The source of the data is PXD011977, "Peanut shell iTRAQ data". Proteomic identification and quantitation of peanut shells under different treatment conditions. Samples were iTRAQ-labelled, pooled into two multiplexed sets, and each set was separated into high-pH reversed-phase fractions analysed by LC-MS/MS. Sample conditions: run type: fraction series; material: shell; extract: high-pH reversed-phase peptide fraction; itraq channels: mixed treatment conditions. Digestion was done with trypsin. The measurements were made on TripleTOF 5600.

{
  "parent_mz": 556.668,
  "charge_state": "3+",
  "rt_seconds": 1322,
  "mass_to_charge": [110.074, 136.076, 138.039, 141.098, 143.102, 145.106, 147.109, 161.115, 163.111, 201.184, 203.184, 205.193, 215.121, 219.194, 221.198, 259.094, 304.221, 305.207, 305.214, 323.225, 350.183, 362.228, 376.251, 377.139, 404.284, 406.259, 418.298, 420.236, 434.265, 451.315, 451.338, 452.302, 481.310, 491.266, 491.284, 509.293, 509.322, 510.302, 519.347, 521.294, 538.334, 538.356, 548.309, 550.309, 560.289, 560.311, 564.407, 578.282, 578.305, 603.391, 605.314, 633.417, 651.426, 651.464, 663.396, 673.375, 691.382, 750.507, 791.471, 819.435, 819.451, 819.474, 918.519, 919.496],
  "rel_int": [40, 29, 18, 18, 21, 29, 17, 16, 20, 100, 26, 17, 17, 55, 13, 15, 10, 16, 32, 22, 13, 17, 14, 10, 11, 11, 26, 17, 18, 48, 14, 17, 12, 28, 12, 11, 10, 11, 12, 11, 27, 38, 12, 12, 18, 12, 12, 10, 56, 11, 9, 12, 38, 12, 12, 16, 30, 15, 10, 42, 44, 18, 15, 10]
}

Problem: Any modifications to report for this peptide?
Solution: Yes. To be listed: an iTRAQ 8-plex tag on the N-terminus and an iTRAQ 8-plex tag on K10.

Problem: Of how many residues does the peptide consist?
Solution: 10 residues long.

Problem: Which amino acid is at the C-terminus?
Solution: It is lysine (K).

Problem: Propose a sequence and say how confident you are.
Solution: [+304.2054]-GESLQVVLSK[+304.2054], very strong, 99%

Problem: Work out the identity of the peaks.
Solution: 451.315 -> y1, 538.356 -> y2, 651.426 -> y3, 750.507 -> y4, 362.228 -> b1, 491.284 -> b2, 578.305 -> b3, 691.382 -> b4, 819.451 -> b5, 918.519 -> b6, 633.417 -> y3-18, 560.289 -> b3-18, 673.375 -> b4-18, 550.309 -> a3, 663.396 -> a4

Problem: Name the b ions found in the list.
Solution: b1, b2, b3, b4, b5 and b6.

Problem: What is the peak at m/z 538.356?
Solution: The ion at m/z 538.356 is y2, corresponding to the last 2 residues (SK), charge 1+.